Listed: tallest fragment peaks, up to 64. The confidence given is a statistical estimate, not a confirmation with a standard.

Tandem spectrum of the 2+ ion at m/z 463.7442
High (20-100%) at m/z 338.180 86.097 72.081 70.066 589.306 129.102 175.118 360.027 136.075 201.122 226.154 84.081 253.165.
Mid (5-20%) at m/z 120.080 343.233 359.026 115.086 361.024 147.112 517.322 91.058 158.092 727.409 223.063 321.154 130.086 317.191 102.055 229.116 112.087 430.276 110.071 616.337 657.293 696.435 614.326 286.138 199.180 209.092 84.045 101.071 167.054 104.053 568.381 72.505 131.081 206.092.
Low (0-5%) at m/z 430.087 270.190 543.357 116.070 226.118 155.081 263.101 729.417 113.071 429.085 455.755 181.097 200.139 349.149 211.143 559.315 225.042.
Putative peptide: LRGFDYR (55%) / something else (45%)
Assigned peaks: 175.118 -> y1, 338.180 -> y2, 657.293 -> y5, 270.190 -> b2, 589.306 -> b5, 158.092 -> y1-NH3, 321.154 -> y2-NH3, 253.165 -> b2-NH3, 86.097 -> Imm-L/I, 112.087 -> Imm-R-NH3, 120.080 -> Imm-F, 136.075 -> Imm-Y

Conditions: The specimen is from Nitrospira moscoviensis. Sample details: run type: fraction series; strain: M-1; genome: NZ_CP011801.1; material: cells; medium: NOB mineral salts medium with nitrite; setting: membrane bioreactor, steady state; extract: soluble protein fraction, high pH reversed-phase fractionated; fraction: high pH fraction 3. Protein digestion was performed with trypsin. These spectra were measured on Q Exactive.